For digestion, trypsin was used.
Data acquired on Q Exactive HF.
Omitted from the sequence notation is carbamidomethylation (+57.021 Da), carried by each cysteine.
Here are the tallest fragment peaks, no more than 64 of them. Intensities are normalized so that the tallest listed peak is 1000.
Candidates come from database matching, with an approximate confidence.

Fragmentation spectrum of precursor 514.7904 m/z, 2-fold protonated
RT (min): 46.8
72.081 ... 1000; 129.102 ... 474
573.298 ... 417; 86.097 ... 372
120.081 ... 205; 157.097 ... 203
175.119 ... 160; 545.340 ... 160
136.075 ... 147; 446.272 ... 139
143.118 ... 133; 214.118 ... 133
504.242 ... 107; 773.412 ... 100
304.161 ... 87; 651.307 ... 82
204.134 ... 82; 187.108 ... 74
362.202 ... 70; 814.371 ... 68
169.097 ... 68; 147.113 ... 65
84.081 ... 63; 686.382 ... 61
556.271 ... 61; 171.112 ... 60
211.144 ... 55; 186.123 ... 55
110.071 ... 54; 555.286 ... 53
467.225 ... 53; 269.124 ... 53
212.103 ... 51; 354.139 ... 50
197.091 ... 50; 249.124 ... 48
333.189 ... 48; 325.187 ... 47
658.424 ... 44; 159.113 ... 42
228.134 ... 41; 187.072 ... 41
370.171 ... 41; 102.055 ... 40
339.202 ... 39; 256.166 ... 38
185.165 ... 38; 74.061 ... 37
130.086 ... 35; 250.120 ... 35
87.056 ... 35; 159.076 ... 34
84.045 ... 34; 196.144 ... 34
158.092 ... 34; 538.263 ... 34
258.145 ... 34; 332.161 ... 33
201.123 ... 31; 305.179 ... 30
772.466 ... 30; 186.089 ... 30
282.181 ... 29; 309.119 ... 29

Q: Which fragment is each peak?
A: {"72.081": "immonium V", "74.061": "immonium T", "84.081": "immonium K-NH3", "86.097": "immonium L/I", "87.056": "immonium N", "129.102": "a2", "130.086": "y1-NH3", "147.113": "y1", "157.097": "b2", "159.076": "internal GT", "186.123": "y2-H2O", "187.108": "y2-NH3", "201.123": "internal SL", "204.134": "y2", "211.144": "internal LP", "212.103": "internal PN", "256.166": "b3", "269.124": "internal PNG", "305.179": "y3", "325.187": "b4-H2O", "362.202": "y4", "370.171": "internal PNGT", "555.286": "y6-H2O", "556.271": "y6-NH3", "573.298": "y6", "686.382": "y7", "773.412": "y8"}

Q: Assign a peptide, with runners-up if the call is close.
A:
1) GVVSLPNGTGK 99%

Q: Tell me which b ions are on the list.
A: b2 and b3.

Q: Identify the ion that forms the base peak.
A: The signal at m/z 72.081 corresponds to immonium V, namely the immonium ion of valine.

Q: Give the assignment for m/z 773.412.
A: At m/z 773.412: y8, corresponding to the last 8 residues (SLPNGTGK), charge 1+.